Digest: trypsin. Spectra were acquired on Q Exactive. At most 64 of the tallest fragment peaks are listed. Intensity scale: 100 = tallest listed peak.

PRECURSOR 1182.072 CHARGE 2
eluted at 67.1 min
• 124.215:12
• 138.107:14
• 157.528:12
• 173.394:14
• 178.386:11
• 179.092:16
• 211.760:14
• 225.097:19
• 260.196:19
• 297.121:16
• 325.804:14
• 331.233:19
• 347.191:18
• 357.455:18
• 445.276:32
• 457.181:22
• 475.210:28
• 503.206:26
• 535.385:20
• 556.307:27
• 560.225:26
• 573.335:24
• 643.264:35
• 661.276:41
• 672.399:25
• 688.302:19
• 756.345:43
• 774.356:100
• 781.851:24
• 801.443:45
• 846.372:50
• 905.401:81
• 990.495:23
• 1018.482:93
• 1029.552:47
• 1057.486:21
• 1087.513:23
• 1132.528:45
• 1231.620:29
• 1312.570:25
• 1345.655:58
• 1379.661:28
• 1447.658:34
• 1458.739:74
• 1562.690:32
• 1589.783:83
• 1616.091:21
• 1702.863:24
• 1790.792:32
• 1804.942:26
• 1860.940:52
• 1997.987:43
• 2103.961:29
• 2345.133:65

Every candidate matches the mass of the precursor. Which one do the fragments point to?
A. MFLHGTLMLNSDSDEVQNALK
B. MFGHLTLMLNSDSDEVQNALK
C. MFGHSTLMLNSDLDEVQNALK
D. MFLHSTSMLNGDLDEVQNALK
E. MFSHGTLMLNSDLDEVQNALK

E, sequence MFSHGTLMLNSDLDEVQNALK.

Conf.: 0.99
Annotation: 260.196 y2 | 331.233 y3 | 445.276 y4 | 573.335 y5 | 672.399 y6 | 801.443 y7 | 1029.552 y9 | 1231.620 y11 | 1345.655 y12 | 1458.739 y13 | 1589.783 y14 | 1702.863 y15 | 1860.940 y17 | 1997.987 y18 | 503.206 b4 | 560.225 b5 | 661.276 b6 | 774.356 b7 | 905.401 b8 | 1018.482 b9 | 1132.528 b10 | 1447.658 b13 | 1562.690 b14 | 781.851 b14(2+) | 846.372 b15(2+) | 1790.792 b16 | 2103.961 b19 | 556.307 y5-NH3 | 990.495 y18-H2O(2+) | 643.264 b6-H2O | 756.345 b7-H2O | 475.210 a4 | 225.097 internal SH